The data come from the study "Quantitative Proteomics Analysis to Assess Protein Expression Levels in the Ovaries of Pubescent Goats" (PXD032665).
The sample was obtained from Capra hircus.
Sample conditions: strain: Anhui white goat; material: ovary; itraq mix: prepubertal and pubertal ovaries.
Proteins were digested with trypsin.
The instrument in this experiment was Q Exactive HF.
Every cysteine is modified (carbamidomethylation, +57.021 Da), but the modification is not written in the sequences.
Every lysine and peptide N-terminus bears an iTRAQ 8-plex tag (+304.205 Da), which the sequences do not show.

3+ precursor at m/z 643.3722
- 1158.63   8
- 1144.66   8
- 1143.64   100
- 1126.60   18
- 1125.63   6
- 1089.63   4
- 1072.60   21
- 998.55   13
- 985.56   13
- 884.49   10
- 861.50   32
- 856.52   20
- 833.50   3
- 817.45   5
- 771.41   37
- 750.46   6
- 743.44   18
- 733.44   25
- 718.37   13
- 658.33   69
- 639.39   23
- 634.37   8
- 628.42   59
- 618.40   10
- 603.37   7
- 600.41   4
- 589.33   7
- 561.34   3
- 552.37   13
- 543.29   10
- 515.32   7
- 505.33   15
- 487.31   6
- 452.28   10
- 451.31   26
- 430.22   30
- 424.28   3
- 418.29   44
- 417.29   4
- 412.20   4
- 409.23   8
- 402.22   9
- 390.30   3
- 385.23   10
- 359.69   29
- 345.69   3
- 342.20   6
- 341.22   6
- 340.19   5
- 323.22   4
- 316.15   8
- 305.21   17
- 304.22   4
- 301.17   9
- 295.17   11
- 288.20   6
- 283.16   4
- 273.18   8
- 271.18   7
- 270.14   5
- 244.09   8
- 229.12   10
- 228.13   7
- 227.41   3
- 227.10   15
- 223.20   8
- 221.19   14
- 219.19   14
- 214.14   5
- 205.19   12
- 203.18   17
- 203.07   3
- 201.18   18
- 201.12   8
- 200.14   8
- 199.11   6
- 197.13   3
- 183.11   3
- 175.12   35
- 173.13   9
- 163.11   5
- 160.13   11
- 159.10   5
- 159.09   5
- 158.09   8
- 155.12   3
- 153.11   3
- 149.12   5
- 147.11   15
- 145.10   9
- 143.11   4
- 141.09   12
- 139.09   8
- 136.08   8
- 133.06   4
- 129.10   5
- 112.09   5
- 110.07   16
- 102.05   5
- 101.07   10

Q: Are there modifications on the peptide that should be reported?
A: No.

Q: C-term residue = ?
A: Lysine [K].

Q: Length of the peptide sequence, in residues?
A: It has 12 residues.

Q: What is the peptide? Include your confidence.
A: ISLDQIDSLSTK
ID confidence: 99%

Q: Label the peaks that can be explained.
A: 451.31: y1, 552.37: y2, 639.39: y3, 418.29: b1, 505.33: b2, 618.40: b3, 733.44: b4, 861.50: b5, 589.33: y8-H2O(2+), 487.31: b2-H2O, 600.41: b3-H2O, 1158.63: b8-H2O, 390.30: a1, 101.07: immonium Q, 305.21: tag ion

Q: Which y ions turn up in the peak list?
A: y1, y2 and y3.